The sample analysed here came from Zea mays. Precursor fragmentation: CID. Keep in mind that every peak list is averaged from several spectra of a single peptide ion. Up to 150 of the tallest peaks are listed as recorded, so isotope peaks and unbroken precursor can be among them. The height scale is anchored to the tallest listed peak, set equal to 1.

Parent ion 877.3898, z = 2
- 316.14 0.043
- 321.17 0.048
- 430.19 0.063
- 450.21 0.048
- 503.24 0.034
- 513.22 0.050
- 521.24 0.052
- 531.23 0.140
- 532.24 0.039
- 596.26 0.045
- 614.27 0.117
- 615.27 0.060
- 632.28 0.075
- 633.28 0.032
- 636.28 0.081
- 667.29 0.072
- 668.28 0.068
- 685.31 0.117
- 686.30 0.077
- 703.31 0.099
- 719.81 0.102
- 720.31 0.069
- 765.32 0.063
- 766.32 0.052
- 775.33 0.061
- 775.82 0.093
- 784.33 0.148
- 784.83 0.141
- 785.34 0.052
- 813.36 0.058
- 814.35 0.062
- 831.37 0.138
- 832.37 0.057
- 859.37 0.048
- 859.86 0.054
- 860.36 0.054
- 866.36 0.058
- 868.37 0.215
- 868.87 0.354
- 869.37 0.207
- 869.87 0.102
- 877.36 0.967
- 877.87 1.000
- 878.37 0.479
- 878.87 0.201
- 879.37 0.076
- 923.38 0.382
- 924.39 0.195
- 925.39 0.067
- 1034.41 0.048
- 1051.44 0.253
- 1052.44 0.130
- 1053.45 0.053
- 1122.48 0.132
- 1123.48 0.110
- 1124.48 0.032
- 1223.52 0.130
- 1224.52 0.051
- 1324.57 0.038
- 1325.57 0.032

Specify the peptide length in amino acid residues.
17 amino acid residues.

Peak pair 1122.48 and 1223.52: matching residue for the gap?
Between the peaks lies a gap of 101.04, matching threonine (T), for which the residue mass is 101.05.

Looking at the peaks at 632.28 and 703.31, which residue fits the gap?
The two peaks differ by 71.03; this matches alanine (A), residue mass 71.04.

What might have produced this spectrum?
SVENTTAQGTEDAESSK 99%

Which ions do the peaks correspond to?
y9: 923.38
precursor-NH3++: 868.87
y10: 1051.44
precursor-H2O++: 868.37
precursor-NH3++ isotope: 869.37
y9 isotope: 924.39
y15++: 784.33
y15++ isotope: 784.83
b5: 531.23
b8: 831.37
y11: 1122.48
y10 isotope: 1052.44
y12: 1223.52
b7-H2O: 685.31
b6-H2O: 614.27
y11 isotope: 1123.48
y14++: 719.81
precursor-NH3++ 2nd isotope: 869.87
b7: 703.31
y15-NH3++: 775.82
y6: 636.28
b7-NH3: 686.30
b6: 632.28
y14++ isotope: 720.31
y9 2nd isotope: 925.39
b4: 430.19
y7: 765.32
b8-NH3: 814.35
y15-H2O++: 775.33
b6-H2O isotope: 615.27
y8: 866.36
b8-H2O: 813.36
b8 isotope: 832.37
y10 2nd isotope: 1053.45
y5: 521.24
y7 isotope: 766.32
y15++ 2nd isotope: 785.34
y12 isotope: 1224.52
b5-H2O: 513.22
y4: 450.21
y3: 321.17
y10-NH3: 1034.41
b3: 316.14
b5 isotope: 532.24
y13: 1324.57
y5-H2O: 503.24
y13 isotope: 1325.57
b6 isotope: 633.28
y11 2nd isotope: 1124.48

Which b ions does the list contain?
b3, b4, b5, b6, b7 and b8.

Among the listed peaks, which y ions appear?
y3, y4, y5, y6, y7, y8, y9, y10, y11, y12, y13, y14 and y15.